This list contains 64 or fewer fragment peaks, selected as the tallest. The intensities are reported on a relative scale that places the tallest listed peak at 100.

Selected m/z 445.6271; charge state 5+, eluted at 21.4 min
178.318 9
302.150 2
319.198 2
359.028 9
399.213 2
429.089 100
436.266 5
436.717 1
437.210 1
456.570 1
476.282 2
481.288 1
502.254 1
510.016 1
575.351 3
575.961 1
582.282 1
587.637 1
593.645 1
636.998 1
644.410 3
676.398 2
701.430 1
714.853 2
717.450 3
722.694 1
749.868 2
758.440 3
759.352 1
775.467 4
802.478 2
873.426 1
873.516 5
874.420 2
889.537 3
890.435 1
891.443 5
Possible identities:
  VGGLHRC(+57.02)EGRVEVEQKGQW: 0.90
Modifications: carbamidomethylation on C7 | Formula: C94H150N32O29S | Monoisotopic mass: 2223.0967 Da | Intensity explained: 7% | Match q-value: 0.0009 | From protein: CD5 antigen-like (CD5L, O43866) | Organism: Homo sapiens | Observed mass: 2223.099 Da
Matched peaks:
714.85 → z12(2+)
319.20 → c6(2+)
399.21 → c7(2+)
582.28 → z14(3+)
637.00 → c17(3+)
456.57 → c12(3+)
481.29 → c5
502.25 → z4
759.35 → z6

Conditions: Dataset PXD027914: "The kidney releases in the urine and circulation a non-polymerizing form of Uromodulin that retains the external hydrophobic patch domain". Biological source: Homo sapiens. The enzyme used for digestion was chymotrypsin. The fragmentation method was EThcD.